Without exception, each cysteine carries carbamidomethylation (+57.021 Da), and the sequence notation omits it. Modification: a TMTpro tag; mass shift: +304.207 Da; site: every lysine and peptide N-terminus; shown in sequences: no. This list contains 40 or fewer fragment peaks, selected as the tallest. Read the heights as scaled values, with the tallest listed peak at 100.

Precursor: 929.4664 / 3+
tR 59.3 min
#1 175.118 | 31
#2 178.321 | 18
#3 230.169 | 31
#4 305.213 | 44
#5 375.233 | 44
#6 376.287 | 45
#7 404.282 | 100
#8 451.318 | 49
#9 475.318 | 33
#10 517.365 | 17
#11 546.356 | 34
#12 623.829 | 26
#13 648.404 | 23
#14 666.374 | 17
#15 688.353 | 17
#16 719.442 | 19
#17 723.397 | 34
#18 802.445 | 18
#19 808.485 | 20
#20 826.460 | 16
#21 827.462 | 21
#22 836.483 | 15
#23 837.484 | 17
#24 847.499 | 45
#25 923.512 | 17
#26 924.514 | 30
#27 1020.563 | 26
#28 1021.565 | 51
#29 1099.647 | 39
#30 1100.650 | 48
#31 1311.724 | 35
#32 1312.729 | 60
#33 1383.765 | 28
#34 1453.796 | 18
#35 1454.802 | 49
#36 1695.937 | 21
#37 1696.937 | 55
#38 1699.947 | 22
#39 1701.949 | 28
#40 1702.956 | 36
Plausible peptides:
1. VLMAQHFDEVWNSEACNK: 90%
Calculated monoisotopic mass: 2785.3813 Da
Error: -1.4 ppm
Share of listed intensity explained: 30%
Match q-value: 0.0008
Protein match: ATP-dependent DNA helicase Q1 (RECQL, P46063)
Residues whose order the peaks leave open: H6-D8, V10-N17
Peak labels: y1 451.32, b1 404.28, b2 517.37, b3 648.40, b4 719.44, b5 847.50, b8 2+ 623.83, b9 2+ 688.35, a1 376.29, intact tag 305.21

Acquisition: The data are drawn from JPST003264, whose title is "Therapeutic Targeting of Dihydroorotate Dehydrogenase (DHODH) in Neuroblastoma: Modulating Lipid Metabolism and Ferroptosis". Sample: Homo sapiens. Cleaved with trypsin. Mass spectrometer: Orbitrap Fusion Lumos. Fragmentation method: HCD.